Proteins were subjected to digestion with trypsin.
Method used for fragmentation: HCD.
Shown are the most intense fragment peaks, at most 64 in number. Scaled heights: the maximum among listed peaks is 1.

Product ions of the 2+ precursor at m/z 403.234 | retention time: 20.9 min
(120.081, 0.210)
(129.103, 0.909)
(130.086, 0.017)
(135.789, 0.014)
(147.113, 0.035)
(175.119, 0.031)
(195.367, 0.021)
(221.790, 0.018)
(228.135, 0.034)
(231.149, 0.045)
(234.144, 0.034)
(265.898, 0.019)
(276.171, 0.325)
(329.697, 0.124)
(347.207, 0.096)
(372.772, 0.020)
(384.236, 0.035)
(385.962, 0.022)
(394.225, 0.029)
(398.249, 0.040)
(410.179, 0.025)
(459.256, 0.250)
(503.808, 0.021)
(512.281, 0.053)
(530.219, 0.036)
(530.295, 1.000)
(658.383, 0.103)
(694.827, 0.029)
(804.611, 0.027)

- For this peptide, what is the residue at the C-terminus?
  That is lysine (K).

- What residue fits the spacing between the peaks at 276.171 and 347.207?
  The separation is 71.036, consistent with alanine (A) at residue mass 71.037.

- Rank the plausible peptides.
  FKAPQSK
Conf.: 98%

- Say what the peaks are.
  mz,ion
120.08,imm. F
129.10,y1-H2O
130.09,y1-NH3
147.11,y1
234.14,y2
276.17,b2
329.70,y6++
347.21,b3
394.23,parent-H2O++
459.26,y4
512.28,y5-H2O
530.30,y5
658.38,y6

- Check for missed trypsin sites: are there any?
  Count: 1. Location: after K2.

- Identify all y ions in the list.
  y1, y2, y4, y5 and y6.

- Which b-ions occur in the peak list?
  b2 and b3.